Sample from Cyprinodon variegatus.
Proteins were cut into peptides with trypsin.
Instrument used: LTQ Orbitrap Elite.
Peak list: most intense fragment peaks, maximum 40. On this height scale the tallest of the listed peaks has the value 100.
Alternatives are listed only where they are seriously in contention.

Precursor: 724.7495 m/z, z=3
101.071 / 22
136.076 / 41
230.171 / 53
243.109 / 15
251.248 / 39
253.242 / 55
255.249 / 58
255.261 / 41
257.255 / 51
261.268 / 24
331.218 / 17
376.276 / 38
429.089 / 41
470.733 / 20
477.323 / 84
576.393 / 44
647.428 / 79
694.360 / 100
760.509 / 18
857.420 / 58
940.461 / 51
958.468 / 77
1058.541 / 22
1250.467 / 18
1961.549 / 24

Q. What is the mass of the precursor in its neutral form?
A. 2171.227 Da, which is the difference m/z − 1.00728 multiplied by 3.

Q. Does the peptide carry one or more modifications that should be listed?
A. Yes, list a TMT 6/10/11-plex tag on the N-terminus and a TMT 6/10/11-plex tag on K15.

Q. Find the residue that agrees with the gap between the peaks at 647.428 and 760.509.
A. The spacing comes out at 113.081. That corresponds to leucine or isoleucine (L/I), residue mass 113.084.

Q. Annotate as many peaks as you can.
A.
- y1 +K[TMT6plex], 376.276
- y2 +T, 477.323
- y3 +V, 576.393
- y4 +A, 647.428
- y5 +I, 760.509
- b1 +[TMT6plex]-T, 331.218
- b4 +FSE, 694.360
- b5 +Y, 857.420
- b6 +T, 958.468
- b6-18, 940.461
- int. NQ, 243.109
- imm(Q), 101.071
- imm(Y), 136.076
- whole tag, 230.171

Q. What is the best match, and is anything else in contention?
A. [TMT6plex]-TFSEYTVINQIAVTK[TMT6plex]
Reliability: 0.99